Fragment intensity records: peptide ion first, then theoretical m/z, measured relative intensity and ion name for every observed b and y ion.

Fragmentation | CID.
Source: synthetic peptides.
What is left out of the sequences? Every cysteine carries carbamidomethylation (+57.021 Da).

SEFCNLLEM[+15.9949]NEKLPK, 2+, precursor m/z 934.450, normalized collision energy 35
357.250	11	y3
364.150	1	b3
485.345	18	y4
524.181	1	b4
559.300	8	y9^2+
614.387	5	y5
638.224	10	b5
728.430	8	y6
751.308	25	b6
752.879	35	y12^2+
756.329	11	b12^2+
812.871	37	b13^2+
826.413	51	y13^2+
861.397	55	b14^2+
864.392	16	b7
875.466	46	y7
890.934	100	y14^2+
993.435	6	b8
1004.508	27	y8
1117.592	34	y9
1140.470	11	b9
1230.676	12	y10
1254.513	6	b10
1344.719	24	y11
1383.556	17	b11
1511.651	18	b12
1624.734	75	b13
1651.818	1	y13

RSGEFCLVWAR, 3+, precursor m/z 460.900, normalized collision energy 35
175.119	3	y1
216.621	3	y3^2+
244.140	1	b2
246.156	9	y2
266.156	25	y4^2+
289.140	2	b5^2+
301.162	1	b3
322.698	9	y5^2+
369.155	25	b6^2+
402.713	7	y6^2+
425.697	93	b7^2+
430.204	6	b4
432.235	100	y3
475.232	94	b8^2+
476.247	13	y7^2+
531.304	57	y4
568.271	19	b9^2+
569.279	3	y9^2+
577.273	8	b5
603.790	8	b10^2+
644.388	25	y5
737.304	13	b6
804.419	2	y6
850.388	18	b7
949.456	2	b8
1135.535	1	b9

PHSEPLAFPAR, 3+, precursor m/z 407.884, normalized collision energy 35
172.108	10	y3^2+
175.119	1	y1
226.100	1	b4^2+
235.119	1	b2
245.642	35	y4^2+
274.627	7	b5^2+
281.161	32	y5^2+
322.151	2	b3
331.169	56	b6^2+
337.703	1	y6^2+
343.209	77	y3
366.687	100	b7^2+
386.229	5	y7^2+
440.222	86	b8^2+
450.751	3	y8^2+
451.194	3	b4
488.748	1	b9^2+
490.277	55	y4
494.267	1	y9^2+
524.267	1	b10^2+
548.246	11	b5
561.314	53	y5
661.330	26	b6
674.398	1	y6
732.367	27	b7
879.436	4	b8

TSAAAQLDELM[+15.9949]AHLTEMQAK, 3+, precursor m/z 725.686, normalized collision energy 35
218.150	1	y2
239.128	1	y4^2+
260.124	1	b3
331.161	2	b4
346.208	1	y3
354.173	1	y6^2+
402.198	1	b5
477.249	1	y4
479.245	1	y8^2+
530.257	1	b6
588.281	4	y10^2+
606.292	1	y5
643.341	2	b7
644.823	2	y11^2+
678.317	1	b13^2+
707.339	8	y6
709.344	4	y12^2+
758.368	3	b8
766.858	16	y13^2+
785.383	1	b15^2+
820.423	37	y7
823.400	21	y14^2+
849.904	1	b16^2+
887.411	33	b9
887.429	33	y15^2+
915.424	1	b17^2+
922.948	48	y16^2+
957.482	100	y8
958.466	53	y17^2+
979.453	1	b18^2+
993.985	48	y18^2+
1000.495	1	b10
1014.972	1	b19^2+
1028.519	1	y9
1037.501	4	y19^2+
1147.530	1	b11
1175.555	1	y10
1218.567	1	b12
1288.639	1	y11
1355.626	1	b13
1417.681	1	y12

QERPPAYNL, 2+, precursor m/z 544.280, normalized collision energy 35
246.145	30	y2
256.135	1	b4^2+
258.108	5	b2
304.661	1	b5^2+
340.180	1	b6^2+
409.208	23	y3
414.210	18	b3
415.730	3	y7^2+
421.711	3	b7^2+
478.733	100	b8^2+
480.245	3	y4
480.251	3	y8^2+
511.262	2	b4
577.298	2	y5
608.315	1	b5
674.351	23	y6
679.352	16	b6
830.452	13	y7
842.416	47	b7
956.458	4	b8
959.495	2	y8

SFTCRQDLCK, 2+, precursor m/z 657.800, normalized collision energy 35
235.108	3	b2
307.143	25	y2
326.647	1	b5^2+
332.160	1	y5^2+
336.155	2	b3
420.228	47	y3
448.190	1	b7^2+
490.226	7	y7^2+
496.186	2	b4
504.732	5	b8^2+
535.254	7	y4
540.750	29	y8^2+
584.747	3	b9^2+
614.284	6	y9^2+
652.287	5	b5
663.313	1	y5
780.346	7	b6
819.414	6	y6
895.373	100	b7
979.445	6	y7
1008.457	54	b8
1080.492	12	y8
1168.487	28	b9
1227.561	1	y9

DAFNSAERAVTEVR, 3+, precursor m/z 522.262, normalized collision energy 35
175.119	1	y1
187.071	13	b2
202.119	1	y3^2+
252.642	3	y4^2+
274.187	9	y2
302.177	3	y5^2+
334.140	12	b3
403.230	12	y3
415.746	8	y7^2+
446.201	16	b8^2+
448.183	6	b4
480.267	9	y8^2+
481.720	34	b9^2+
504.278	99	y4
515.786	14	y9^2+
531.254	35	b10^2+
535.215	5	b5
559.302	21	y10^2+
581.778	15	b11^2+
603.346	16	y5
606.252	3	b6
616.323	57	y11^2+
646.299	3	b12^2+
674.383	5	y6
689.857	100	y12^2+
695.833	1	b13^2+
725.376	1	y13^2+
735.294	1	b7
830.484	1	y7
891.396	1	b8
959.527	1	y8
962.433	18	b9
1030.564	1	y9
1061.501	2	b10
1162.549	1	b11
1291.591	1	b12

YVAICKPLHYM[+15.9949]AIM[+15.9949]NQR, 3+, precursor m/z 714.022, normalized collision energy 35
209.114	1	y3^2+
263.139	12	b2
303.178	1	y2
334.176	13	b3
339.174	1	y5^2+
368.197	1	b6^2+
417.220	1	y3
447.260	5	b4
448.210	2	y7^2+
473.265	2	b8^2+
529.742	15	y8^2+
541.794	2	b9^2+
564.256	5	y4
598.271	5	y9^2+
607.291	2	b5
623.326	4	b10^2+
677.340	3	y5
703.339	19	y11^2+
732.362	2	b12^2+
735.386	6	b6
748.377	8	y6
767.387	17	y12^2+
788.904	2	b13^2+
832.439	2	b7
847.402	60	y13^2+
895.412	8	y7
903.944	29	y14^2+
919.444	2	b15^2+
939.463	100	y15^2+
945.523	1	b8
983.473	3	b16^2+
988.997	2	y16^2+
1058.476	4	y8
1082.582	5	b9
1195.535	1	y9
1245.645	1	b10
1308.619	1	y10
1392.680	1	b11
1405.672	2	y11
1463.717	1	b12

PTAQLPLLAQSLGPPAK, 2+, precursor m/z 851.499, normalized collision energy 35
270.145	1	b3
315.203	1	y3
398.203	8	b4
399.229	1	y8^2+
412.255	10	y4
469.277	6	y5
491.290	1	y10^2+
511.287	19	b5
582.361	3	y6
596.358	1	y12^2+
608.340	1	b6
652.900	1	y13^2+
669.393	5	y7
716.930	1	y14^2+
721.424	3	b7
752.448	1	y15^2+
797.452	8	y8
802.972	1	y16^2+
834.508	8	b8
868.489	15	y9
905.545	5	b9
981.573	6	y10
1033.604	3	b10
1094.657	2	y11
1120.636	2	b11
1191.710	100	y12
1233.720	5	b12
1290.742	11	b13
1304.794	11	y13
1387.794	1	b14
1432.852	3	y14
1484.847	1	b15
1503.889	1	y15
1555.884	1	b16
1604.937	1	y16

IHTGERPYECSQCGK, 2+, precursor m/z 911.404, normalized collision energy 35
352.198	8	b3
364.165	26	y3
409.219	1	b4
492.223	5	y4
516.200	1	y8^2+
538.262	12	b5
542.265	1	b9^2+
564.726	1	y9^2+
579.255	16	y5
622.280	2	b10^2+
642.777	5	y10^2+
665.796	6	b11^2+
694.363	39	b6
707.298	4	y11^2+
729.825	12	b12^2+
739.286	50	y6
786.333	100	y13^2+
791.416	8	b7
809.840	33	b13^2+
838.351	33	b14^2+
854.862	30	y14^2+
868.329	22	y7
954.479	17	b8
1031.392	2	y8
1083.522	60	b9
1128.445	56	y9
1243.552	13	b10
1284.546	25	y10
1330.584	10	b11
1413.589	5	y11
1458.643	43	b12
1470.610	23	y12
1571.658	32	y13
1618.674	6	b13
1675.695	3	b14

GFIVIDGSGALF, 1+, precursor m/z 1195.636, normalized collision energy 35
350.207	1	y3
407.229	1	y4
417.250	2	b4
494.261	1	y5
530.334	3	b5
551.282	4	y6
645.361	3	b6
666.309	5	y7
702.382	2	b7
779.393	5	y8
789.414	6	b8
846.436	5	b9
878.462	3	y9
917.473	66	b10
991.546	1	y10
1030.557	100	b11
1138.614	1	y11

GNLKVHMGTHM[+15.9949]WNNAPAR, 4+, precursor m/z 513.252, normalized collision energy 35
172.072	5	b2
172.108	5	y3^2+
175.119	6	y1
207.129	1	b4^2+
207.627	1	y4^2+
217.131	1	b6^3+
246.156	2	y2
260.811	1	b7^3+
264.648	1	y5^2+
285.156	3	b3
313.501	1	b9^3+
325.193	12	b6^2+
343.209	77	y3
359.187	1	b10^3+
390.713	6	b7^2+
405.189	1	y10^3+
408.199	14	b11^3+
413.251	2	b4
414.246	17	y4
419.224	3	b8^2+
424.196	2	y11^3+
467.877	8	y12^3+
469.747	10	b9^2+
470.225	10	b12^3+
488.227	18	y8^2+
508.240	4	b13^3+
513.563	1	y13^3+
528.289	19	y5
538.277	15	b10^2+
546.254	100	b14^3+
546.586	100	y14^3+
556.756	1	y9^2+
569.933	76	b15^3+
589.284	13	y15^3+
602.284	3	b16^3+
607.280	2	y10^2+
611.795	14	b11^2+
625.963	1	b17^3+
626.979	24	y16^3+
635.791	13	y11^2+
642.332	9	y6
649.378	12	b6
701.311	12	y12^2+
704.834	4	b12^2+
761.856	10	b13^2+
769.841	2	y13^2+
780.419	1	b7
818.877	10	b14^2+
819.375	16	y14^2+
828.411	4	y7
837.440	1	b8
854.396	5	b15^2+
883.422	1	y15^2+
938.441	1	b17^2+
938.488	1	b9
939.964	1	y16^2+
975.447	1	y8